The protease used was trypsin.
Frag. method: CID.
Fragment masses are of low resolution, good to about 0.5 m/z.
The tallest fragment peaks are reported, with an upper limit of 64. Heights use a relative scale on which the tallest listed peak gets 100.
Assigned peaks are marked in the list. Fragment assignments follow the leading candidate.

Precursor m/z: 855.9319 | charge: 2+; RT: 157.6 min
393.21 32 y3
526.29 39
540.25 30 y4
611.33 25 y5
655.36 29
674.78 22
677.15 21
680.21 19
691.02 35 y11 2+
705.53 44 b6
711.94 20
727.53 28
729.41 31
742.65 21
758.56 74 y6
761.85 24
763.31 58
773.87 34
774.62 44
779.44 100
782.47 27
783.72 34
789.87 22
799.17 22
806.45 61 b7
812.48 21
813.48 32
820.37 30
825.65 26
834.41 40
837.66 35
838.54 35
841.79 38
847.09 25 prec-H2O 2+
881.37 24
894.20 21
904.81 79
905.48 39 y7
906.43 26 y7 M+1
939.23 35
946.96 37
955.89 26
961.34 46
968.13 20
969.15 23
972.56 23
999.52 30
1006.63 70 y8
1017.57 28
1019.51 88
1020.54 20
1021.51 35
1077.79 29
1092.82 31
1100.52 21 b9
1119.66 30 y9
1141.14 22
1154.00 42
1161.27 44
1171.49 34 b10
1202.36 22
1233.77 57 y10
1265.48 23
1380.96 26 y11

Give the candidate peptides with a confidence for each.
[Carbamyl]-TEGFNLTFFAFFVK
Conf.: strong, 85%

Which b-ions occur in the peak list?
b6, b7, b9 and b10.

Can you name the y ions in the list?
y3, y4, y5, y6, y7, y8, y9, y10 and y11.

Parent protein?
Lipoamide acyltransferase component of branched-chain alpha-keto acid dehydrogenase complex (bfmBB, P37942), residues 245 to 258.